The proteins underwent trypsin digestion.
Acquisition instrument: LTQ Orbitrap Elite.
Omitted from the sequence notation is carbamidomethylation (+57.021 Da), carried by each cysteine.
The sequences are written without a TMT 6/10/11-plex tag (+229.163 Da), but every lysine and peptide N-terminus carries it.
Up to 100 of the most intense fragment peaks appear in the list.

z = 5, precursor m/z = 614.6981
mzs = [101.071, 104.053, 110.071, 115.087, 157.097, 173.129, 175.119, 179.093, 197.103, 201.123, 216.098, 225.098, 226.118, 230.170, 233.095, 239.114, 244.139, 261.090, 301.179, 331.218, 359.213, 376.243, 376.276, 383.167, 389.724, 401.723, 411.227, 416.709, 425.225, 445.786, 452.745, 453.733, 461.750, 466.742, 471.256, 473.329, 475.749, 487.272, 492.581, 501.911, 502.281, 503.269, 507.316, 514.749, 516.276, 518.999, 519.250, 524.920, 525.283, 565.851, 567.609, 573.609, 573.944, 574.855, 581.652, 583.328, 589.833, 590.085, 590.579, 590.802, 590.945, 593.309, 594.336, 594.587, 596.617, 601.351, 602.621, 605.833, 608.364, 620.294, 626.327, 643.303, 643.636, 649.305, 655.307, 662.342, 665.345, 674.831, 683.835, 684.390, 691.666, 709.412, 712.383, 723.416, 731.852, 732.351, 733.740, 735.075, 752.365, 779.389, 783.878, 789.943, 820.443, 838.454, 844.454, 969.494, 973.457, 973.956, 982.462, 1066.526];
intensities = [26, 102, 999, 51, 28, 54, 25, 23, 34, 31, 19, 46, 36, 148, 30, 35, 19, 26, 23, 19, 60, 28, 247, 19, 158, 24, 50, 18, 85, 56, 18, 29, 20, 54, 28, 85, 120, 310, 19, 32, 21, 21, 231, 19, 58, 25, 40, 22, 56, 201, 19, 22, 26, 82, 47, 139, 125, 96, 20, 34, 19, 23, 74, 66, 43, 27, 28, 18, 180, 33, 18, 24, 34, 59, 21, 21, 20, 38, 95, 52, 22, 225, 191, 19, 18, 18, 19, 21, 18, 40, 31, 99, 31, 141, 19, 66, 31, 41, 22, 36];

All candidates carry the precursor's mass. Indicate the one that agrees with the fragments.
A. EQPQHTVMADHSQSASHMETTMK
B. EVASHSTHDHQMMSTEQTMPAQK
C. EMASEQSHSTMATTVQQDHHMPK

A, that is, EQPQHTVMADHSQSASHMETTMK. Ion types: b and y; matched: 22 for A, 3 for B and 3 for C.

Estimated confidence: 99%
Assignments: 376.276 -> y1, 507.316 -> y2, 608.364 -> y3, 709.412 -> y4, 838.454 -> y5, 969.494 -> y6, 783.878 -> y12²⁺, 359.213 -> b1, 487.272 -> b2, 712.383 -> b4, 425.225 -> b5²⁺, 475.749 -> b6²⁺, 525.283 -> b7²⁺, 590.802 -> b8²⁺, 626.327 -> b9²⁺, 683.835 -> b10²⁺, 752.365 -> b11²⁺, 501.911 -> b11³⁺, 573.609 -> b13³⁺, 602.621 -> b14³⁺, 982.462 -> b16²⁺, 655.307 -> b16³⁺, 820.443 -> y5-H2O, 731.852 -> y11-NH3²⁺, 416.709 -> b5-NH3²⁺, 466.742 -> b6-H2O²⁺, 516.276 -> b7-H2O²⁺, 674.831 -> b10-H2O²⁺, 973.457 -> b16-H2O²⁺, 973.956 -> b16-NH3²⁺, 331.218 -> a1, 684.390 -> a4, 173.129 -> internal TV-CO, 197.103 -> internal HS-CO, 201.123 -> internal TV, 216.098 -> internal SQ, 225.098 -> internal HS, 226.118 -> internal QP, 233.095 -> internal TM, 239.114 -> internal HT, 261.090 -> internal ME, 383.167 -> internal SASH, 101.071 -> Imm-Q, 104.053 -> Imm-M, 110.071 -> Imm-H, 230.170 -> cleaved tag, 573.944 -> b13³⁺ M+1, 732.351 -> y11-NH3²⁺ M+1